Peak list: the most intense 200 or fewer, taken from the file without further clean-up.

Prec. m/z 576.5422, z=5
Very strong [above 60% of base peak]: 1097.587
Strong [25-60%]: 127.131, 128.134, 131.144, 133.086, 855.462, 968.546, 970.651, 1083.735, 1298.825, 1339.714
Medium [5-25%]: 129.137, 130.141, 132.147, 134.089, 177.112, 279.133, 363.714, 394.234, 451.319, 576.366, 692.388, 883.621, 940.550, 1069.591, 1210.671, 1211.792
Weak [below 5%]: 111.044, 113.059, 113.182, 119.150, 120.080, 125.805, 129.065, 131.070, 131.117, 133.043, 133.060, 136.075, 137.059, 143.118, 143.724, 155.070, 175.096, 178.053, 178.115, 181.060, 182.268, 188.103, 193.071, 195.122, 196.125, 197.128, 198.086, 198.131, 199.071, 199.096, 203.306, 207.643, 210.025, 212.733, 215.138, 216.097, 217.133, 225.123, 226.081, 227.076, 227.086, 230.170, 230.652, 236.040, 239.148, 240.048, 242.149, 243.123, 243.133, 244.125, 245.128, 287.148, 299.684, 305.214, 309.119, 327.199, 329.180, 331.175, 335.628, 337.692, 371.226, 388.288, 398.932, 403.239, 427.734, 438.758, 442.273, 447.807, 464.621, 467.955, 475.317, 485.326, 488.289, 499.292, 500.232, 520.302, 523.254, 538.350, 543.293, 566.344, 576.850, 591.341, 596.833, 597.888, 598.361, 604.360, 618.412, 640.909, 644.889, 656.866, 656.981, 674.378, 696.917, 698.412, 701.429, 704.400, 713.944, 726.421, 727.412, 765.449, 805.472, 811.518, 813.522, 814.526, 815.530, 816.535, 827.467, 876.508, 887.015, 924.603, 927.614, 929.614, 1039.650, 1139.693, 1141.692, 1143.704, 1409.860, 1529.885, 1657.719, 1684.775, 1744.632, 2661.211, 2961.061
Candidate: (tmtpro)-HGVQELEIELQSQLSK(tmtpro)K(tmtpro)
Reliability: firm
Modified residues: a TMTpro tag on the N-terminus, a TMTpro tag on K16 and a TMTpro tag on K17 | Molecular formula: C109[13C]21H219N27[15N]6O38 | Calculated monoisotopic mass: 2877.6745 Da | Bond coverage: 16 of 16 | Taxon: Homo sapiens | Residues the ladder does not order: none
What each peak is: 1097.587 = b7+; 855.462 = b5+; 1298.825 = y6+; 970.651 = y3+; 128.134 = reporter; 968.546 = b6+; 127.131 = reporter; 1083.735 = y4+; 1339.714 = b9+; 131.144 = reporter; 1210.671 = b8+; 129.137 = reporter; 132.147 = reporter; 130.141 = reporter; 451.319 = y1+; 363.714 = b4++; 1211.792 = y5+; 940.550 = a6+; 1069.591 = a7+; 883.621 = y2+; 598.361 = b3+; 243.133 = int(EL); 242.149 = int(LQ); 305.214 = whole tag; 216.097 = int(QS); 1409.860 = y7-NH3+; 215.138 = int(EL-CO); 827.467 = a5+; 726.421 = b4+; 442.273 = b1+; 225.123 = int(EL-H2O); 499.292 = b2+; 640.909 = y6-H2O++; 597.888 = y5-NH3++; 299.684 = b3++; 329.180 = int(LQS); 198.086 = int(QS-H2O); 596.833 = b8-H2O++; 713.944 = y7++; 500.232 = int(QELE); 488.289 = y16^5; 188.103 = int(QS-CO)

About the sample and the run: The origin of the sample is Rattus norvegicus. Sample conditions: material: primary neurons. Proteolysis was carried out with trypsin. Which instrument? Orbitrap Exploris 480. The software merged each recognised isotope cluster into one peak at charge 1.